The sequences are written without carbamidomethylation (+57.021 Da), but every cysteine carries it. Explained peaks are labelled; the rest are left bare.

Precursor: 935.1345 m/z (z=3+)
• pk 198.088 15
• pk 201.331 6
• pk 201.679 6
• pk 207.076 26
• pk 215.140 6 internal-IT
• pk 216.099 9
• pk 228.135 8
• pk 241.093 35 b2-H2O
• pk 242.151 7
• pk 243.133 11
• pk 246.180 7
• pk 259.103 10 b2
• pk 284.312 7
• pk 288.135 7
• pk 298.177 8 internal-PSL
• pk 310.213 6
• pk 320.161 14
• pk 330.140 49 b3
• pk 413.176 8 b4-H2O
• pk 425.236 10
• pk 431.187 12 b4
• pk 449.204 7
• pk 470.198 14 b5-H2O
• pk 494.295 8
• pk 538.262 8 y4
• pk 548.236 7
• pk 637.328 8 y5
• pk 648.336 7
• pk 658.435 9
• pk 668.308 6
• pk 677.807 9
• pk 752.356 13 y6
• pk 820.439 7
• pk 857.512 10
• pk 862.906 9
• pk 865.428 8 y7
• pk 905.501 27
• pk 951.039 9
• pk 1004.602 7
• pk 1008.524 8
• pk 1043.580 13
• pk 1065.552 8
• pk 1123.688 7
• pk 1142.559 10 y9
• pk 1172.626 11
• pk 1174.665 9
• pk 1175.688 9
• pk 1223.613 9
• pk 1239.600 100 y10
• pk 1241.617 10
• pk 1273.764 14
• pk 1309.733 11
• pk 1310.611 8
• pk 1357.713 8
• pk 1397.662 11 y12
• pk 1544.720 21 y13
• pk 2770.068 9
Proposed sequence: [+43.0058]-SQATGFPSLITIFSAPNYLDVYNNK 0.90
PTMs: carbamylation on the N-terminus
Calculated mass: 2802.3865 Da
Error: -1.7 ppm
Share of listed intensity explained: 45%
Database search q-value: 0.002

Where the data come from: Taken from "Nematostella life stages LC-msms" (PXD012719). The sample originates from Nematostella vectensis. For digestion, trypsin was used. The data come from Q Exactive. These are deconvoluted peaks, so an ion of higher charge, the precursor included, can appear at its 1+ m/z.